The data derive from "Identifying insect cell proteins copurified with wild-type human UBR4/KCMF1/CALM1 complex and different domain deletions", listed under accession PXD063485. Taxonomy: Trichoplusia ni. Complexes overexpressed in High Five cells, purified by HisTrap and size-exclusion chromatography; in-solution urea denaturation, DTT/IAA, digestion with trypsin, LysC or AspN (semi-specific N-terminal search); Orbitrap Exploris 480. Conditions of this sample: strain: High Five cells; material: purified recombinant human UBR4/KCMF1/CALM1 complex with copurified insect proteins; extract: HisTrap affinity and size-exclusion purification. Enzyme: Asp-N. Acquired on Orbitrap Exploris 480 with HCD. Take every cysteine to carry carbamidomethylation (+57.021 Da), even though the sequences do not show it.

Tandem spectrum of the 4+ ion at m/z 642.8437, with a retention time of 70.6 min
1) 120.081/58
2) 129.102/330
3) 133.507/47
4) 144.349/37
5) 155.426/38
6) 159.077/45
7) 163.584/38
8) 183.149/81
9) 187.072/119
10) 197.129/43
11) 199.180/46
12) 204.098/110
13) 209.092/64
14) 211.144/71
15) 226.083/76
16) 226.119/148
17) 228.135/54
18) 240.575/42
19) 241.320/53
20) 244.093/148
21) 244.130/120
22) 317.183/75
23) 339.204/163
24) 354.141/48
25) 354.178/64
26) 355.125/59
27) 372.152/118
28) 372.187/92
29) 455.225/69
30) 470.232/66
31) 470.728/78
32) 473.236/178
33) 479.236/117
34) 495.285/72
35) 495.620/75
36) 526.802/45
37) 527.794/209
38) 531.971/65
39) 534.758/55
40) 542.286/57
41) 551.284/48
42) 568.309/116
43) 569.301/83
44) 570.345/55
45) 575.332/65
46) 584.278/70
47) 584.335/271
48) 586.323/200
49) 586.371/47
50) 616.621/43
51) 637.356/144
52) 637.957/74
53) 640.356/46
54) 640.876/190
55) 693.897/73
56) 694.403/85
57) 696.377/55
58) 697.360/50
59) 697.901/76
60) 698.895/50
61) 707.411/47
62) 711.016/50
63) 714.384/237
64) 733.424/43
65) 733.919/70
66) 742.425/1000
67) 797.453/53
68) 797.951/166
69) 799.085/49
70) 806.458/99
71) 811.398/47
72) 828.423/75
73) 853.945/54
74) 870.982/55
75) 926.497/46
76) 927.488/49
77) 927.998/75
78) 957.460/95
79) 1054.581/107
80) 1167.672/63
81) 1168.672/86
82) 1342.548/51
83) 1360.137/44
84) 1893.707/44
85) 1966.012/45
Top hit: DKQTLQNEQPLQVARCTKIINA
Est. probability: 0.99
Elemental formula: C108H186N34O36S | Bonds covered: 12 of 21 | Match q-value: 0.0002 | Protein match: 26S proteasome regulatory subunit 7 (LOC113499378, A0A7E5W5Z7) | Protein's organism: Trichoplusia ni | Order taken from the database: D1-K2, Q12-I19, N21-A22
Annotated peaks:
* 742.425 = y13^2
* 714.384 = b6
* 586.323 = b5
* 473.236 = b4
* 797.951 = y14-NH3^2
* 339.204 = internal-QPL
* 244.093 = internal-NE
* 226.119 = b2-H2O
* 637.356 = y11^2
* 244.130 = b2
* 187.072 = y2-NH3
* 372.152 = internal-QNE
* 479.236 = b8^2
* 568.309 = b5-H2O
* 204.098 = y2
* 806.458 = y14^2
* 957.460 = b8
* 372.187 = b3
* 694.403 = y12^2+i
* 569.301 = b5-NH3
* 183.149 = internal-PL-CO
* 470.728 = b8-NH3^2
* 226.083 = internal-NE-H2O
* 927.998 = y16^2
* 495.620 = y13^3+i
* 828.423 = b7
* 317.183 = y3
* 693.897 = y12^2
* 495.285 = y13^3
* 211.144 = internal-PL
* 733.919 = y13-NH3^2
* 455.225 = b4-H2O
* 470.232 = b8-H2O^2
* 354.178 = b3-H2O
* 870.982 = y15^2
* 696.377 = b6-H2O
* 534.758 = b9-NH3^2
* 228.135 = internal-QV
* 797.453 = y14-H2O^2
* 697.360 = b6-NH3
* 354.141 = internal-QNE-H2O
* 811.398 = b7-NH3
* 1966.012 = y17-NH3
* 733.424 = y13-H2O^2